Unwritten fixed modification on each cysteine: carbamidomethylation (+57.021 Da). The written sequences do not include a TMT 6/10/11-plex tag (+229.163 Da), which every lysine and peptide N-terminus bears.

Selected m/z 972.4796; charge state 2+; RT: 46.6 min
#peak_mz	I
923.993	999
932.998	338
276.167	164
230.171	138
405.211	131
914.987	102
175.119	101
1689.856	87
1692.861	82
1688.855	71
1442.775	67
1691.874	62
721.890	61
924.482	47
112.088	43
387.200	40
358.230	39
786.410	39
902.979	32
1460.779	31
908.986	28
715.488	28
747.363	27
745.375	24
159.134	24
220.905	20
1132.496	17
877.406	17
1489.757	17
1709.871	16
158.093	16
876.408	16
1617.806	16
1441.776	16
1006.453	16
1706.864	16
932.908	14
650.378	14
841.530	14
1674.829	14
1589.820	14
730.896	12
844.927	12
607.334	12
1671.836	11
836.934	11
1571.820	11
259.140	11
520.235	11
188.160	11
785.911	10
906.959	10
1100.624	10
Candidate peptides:
1. QKGS(ph)EENLDETR, firm
Modified residues: phosphorylation on S4; Calculated mass: 1942.9403 Da; Explained intensity: 26%; Bond coverage: 8 of 11; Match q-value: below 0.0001; Protein match: Alpha-adducin (Add1, Q9QYC0); Species: Mus musculus; Residues the ladder does not order: G3-E5, N7-L8
Peak annotations: 112.088 immonium R-NH3; 158.093 y1-NH3; 175.119 y1; 230.171 whole tag; 259.140 y2-NH3; 276.167 y2; 358.230 b1; 387.200 y3-H2O; 405.211 y3; 520.235 y4; 607.334 b7-H3PO4++; 715.488 b2; 747.363 y6; 785.911 b10-H3PO4++; 841.530 b4-H3PO4; 876.408 y7; 877.406 y7 iso1; 1441.776 b9-H3PO4

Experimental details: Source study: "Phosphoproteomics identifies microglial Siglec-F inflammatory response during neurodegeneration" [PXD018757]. Species sampled: Mus musculus. Sample details: method: TMT labelled, phosphopeptide enrichment, LC-MS/MS. Proteins were proteolysed with trypsin. Fragmented by HCD.